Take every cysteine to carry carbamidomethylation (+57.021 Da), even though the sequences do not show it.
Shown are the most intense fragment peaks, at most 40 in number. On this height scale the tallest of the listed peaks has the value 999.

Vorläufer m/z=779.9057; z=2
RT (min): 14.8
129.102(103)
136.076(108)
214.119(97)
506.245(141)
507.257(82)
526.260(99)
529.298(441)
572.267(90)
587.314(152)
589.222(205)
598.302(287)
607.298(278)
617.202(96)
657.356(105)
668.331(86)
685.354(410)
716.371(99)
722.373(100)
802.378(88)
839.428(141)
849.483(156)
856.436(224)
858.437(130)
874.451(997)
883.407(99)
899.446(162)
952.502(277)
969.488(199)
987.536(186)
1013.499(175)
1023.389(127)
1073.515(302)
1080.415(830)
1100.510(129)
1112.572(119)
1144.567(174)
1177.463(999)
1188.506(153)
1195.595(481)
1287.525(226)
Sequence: KGEQELPGLTTEEK (confidence 0.85); else something unlisted (confidence 0.15)
Mods: none; Chemical formula: C66H111N17O26; Error: +5.3 ppm; Share of listed intensity explained: 32%; From protein: 40S ribosomal protein S6 (PPAR00522_LOCUS1364, A0A7S0UK36); Position in protein: 118-131
Fragment assignments: 874.451 [y8]; 685.354 [b6]; 607.298 [y5]; 952.502 [b9]; 856.436 [y8-H2O]; 987.536 [y9]; 506.245 [y4]; 839.428 [b8]; 657.356 [a6]; 129.102 [y1-H2O]; 572.267 [b5]; 668.331 [b6-NH3]

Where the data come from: Sample organism: Polytomella sp. SAG 198.80. Recorded for this sample: strain: SAG 198.80; material: cells; medium: HAP medium with acetate (1 gC/L); time: exponential growth phase. Proteins were proteolysed with trypsin. Measured on Q Exactive HF.